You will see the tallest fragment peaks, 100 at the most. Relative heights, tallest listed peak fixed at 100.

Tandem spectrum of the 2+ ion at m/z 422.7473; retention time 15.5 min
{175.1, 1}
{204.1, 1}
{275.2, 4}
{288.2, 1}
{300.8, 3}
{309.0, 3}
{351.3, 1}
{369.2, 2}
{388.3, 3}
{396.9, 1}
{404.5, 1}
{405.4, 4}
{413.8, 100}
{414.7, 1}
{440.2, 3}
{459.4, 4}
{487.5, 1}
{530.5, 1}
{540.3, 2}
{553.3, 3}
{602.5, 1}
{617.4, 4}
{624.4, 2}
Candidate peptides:
#1 QVSAALAGK (prob. 99%)
Elemental formula: C36H65N11O12
Calculated mass: 843.4814 Da
Precursor error: -1.6 ppm
Intensity explained: 83%
Labelled peaks: 275.2 is y3 | 388.3 is y4 | 459.4 is y5 | 617.4 is y7 | 369.2 is b4-NH3 | 440.2 is b5-NH3 | 553.3 is b6-NH3 | 413.8 is p-H2O++

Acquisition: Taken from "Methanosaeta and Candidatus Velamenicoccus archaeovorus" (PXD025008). Differential ultracentrifugation (10 000 S and 100 S), protein extraction, SDS-PAGE with 10 slices per lane, in-gel trypsin digestion, C18 ZipTip cleanup, Easy-nLC II nano-HPLC with LTQ Orbitrap Velos MS/MS. Conditions of this sample: run type: fraction series; organism: Methanosaeta and Candidatus Velamenicoccus archaeovorus (enrichment culture); material: cells; medium: methanogenic medium with limonene as carbon source; extract: 10 000 S pellet (10kS cells); fraction: gel slice 01. Proteolytic enzyme: trypsin. The measurements used LTQ Orbitrap Velos as the mass spectrometer and CID for fragmentation. Expect fragment mass errors of up to 0.5 m/z.